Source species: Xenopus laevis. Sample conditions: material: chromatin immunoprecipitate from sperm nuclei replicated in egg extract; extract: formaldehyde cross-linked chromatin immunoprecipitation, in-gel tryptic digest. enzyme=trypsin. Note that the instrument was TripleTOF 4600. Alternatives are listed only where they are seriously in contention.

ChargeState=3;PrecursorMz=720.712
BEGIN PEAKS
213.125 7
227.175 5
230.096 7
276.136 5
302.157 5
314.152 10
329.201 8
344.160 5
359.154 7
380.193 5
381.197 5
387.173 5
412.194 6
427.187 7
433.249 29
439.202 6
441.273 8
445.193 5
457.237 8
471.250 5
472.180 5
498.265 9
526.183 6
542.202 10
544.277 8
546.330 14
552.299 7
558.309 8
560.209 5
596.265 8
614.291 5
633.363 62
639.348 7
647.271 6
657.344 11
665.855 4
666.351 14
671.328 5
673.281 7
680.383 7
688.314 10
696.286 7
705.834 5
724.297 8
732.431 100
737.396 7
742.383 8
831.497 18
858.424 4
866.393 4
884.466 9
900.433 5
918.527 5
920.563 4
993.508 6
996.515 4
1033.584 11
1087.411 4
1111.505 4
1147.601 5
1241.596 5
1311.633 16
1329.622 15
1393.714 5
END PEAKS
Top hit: LIVDESINEDNSVVSLSQAK
Reliability: confident, 99%
Alternative assignments: none
Mods: none; Calculated mass: 2159.0958 Da; Matched intensity: 47%; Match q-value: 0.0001; Neutral mass: 2159.114 Da
Annotation:
| m/z | ion |
|---|---|
| 433.25 | y4 |
| 546.33 | y5 |
| 633.36 | y6 |
| 732.43 | y7 |
| 831.50 | y8 |
| 918.53 | y9 |
| 1147.60 | y11 |
| 227.18 | b2 |
| 441.27 | b4 |
| 657.34 | b6 |
| 884.47 | b8 |
| 1329.62 | b12 |
| 552.30 | b5-H2O |
| 1111.51 | b10-NH3 |
| 445.19 | int DESI |